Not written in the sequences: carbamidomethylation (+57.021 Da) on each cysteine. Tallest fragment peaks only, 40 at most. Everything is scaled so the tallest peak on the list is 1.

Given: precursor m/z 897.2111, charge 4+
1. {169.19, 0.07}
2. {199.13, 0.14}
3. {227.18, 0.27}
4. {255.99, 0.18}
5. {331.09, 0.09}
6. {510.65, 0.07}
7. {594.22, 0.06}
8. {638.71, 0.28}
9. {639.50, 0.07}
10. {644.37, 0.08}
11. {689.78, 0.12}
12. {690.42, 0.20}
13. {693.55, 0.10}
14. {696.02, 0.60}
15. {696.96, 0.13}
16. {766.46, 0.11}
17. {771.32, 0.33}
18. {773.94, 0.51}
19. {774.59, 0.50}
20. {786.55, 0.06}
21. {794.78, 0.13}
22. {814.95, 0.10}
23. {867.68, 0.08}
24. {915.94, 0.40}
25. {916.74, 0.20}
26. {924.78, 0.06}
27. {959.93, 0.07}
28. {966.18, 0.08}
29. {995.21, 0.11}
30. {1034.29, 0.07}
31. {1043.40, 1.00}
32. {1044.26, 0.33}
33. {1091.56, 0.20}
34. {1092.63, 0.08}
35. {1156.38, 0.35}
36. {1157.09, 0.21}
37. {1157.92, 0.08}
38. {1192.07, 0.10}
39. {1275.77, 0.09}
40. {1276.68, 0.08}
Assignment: ATGTPSPVPDPALAPEPGTPADPTASPPTRRPPGEIA - fairly confident
Calculated mass: 3584.8111 Da | Error: +1.2 ppm | Explained intensity: 56% | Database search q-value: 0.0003 | Taxon: Methylorubrum extorquens | Observed mass: 3584.815 Da
Marked peaks: 773.94: y15 2+, 915.94: y18 2+, 966.18: y19 2+, 644.37: y19 3+, 1043.40: y21 2+, 696.02: y21 3+, 1156.38: y23 2+, 771.32: y23 3+, 1192.07: y24 2+, 794.78: y24 3+, 331.09: b4, 510.65: b11 2+, 1091.56: b12, 1275.77: b14, 594.22: b7-H2O, 693.55: b8-H2O, 1092.63: b12 iso1, 1276.68: b14 iso1

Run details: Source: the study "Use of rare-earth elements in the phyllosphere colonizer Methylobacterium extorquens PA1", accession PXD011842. Sample origin: Methylorubrum extorquens PA1. The sample: strain: PA1; material: bacterial cells. The digesting enzyme was trypsin. How were the spectra acquired? On Orbitrap Fusion, using HCD. The fragment scans are low resolution (about ±0.5 m/z).